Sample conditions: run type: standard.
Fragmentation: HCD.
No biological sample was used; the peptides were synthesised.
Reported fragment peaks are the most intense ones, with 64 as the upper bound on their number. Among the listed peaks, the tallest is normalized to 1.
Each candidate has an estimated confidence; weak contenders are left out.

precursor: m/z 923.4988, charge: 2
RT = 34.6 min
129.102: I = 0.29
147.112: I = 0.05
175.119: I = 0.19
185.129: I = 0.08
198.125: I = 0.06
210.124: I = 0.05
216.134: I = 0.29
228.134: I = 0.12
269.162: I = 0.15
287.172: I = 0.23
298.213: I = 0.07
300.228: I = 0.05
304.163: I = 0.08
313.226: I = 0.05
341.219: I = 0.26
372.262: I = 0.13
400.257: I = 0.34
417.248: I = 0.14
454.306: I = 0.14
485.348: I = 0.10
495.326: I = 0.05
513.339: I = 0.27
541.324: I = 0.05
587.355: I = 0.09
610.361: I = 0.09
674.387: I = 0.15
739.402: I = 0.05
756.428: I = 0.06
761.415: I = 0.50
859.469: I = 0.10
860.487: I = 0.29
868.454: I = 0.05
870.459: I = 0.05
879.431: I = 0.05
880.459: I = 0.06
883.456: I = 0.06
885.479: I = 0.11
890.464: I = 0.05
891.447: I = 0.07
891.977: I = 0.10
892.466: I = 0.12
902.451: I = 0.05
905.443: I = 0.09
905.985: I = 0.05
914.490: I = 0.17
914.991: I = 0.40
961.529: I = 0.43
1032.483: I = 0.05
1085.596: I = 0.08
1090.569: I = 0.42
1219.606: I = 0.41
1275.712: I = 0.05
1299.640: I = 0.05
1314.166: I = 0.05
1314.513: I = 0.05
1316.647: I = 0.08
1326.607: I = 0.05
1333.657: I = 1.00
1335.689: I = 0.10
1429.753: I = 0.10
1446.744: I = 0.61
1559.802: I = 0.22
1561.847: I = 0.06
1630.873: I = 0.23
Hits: {"SKALLNEETVSSGIIER": 0.99}
Formula: C78H136N22O29
Theoretical neutral mass: 1844.9844 Da
Intensity explained: 81%
Observed mass: 1844.983 Da
Peak labels: {"1333.657": "y12", "1446.744": "y13", "761.415": "y7", "961.529": "y9", "1090.569": "y10", "1219.606": "y11", "914.991": "p-NH3++", "400.257": "b4", "860.487": "y8", "216.134": "b2", "513.339": "b5", "341.219": "int LLN", "1630.873": "y15", "287.172": "b3", "1559.802": "y14", "175.119": "y1", "914.490": "p-H2O++", "269.162": "b3-H2O", "674.387": "y6", "417.248": "y3", "372.262": "a4", "228.134": "int LN", "885.479": "b8", "485.348": "a5", "1429.753": "b14", "610.361": "b6-NH3", "587.355": "y5", "185.129": "int AL", "1085.596": "b10", "1316.647": "b13", "304.163": "y2", "298.213": "int ALL", "756.428": "b7", "198.125": "b2-H2O", "495.326": "b5-H2O", "739.402": "b7-NH3", "1299.640": "b13-NH3", "313.226": "int KAL", "868.454": "b8-NH3"}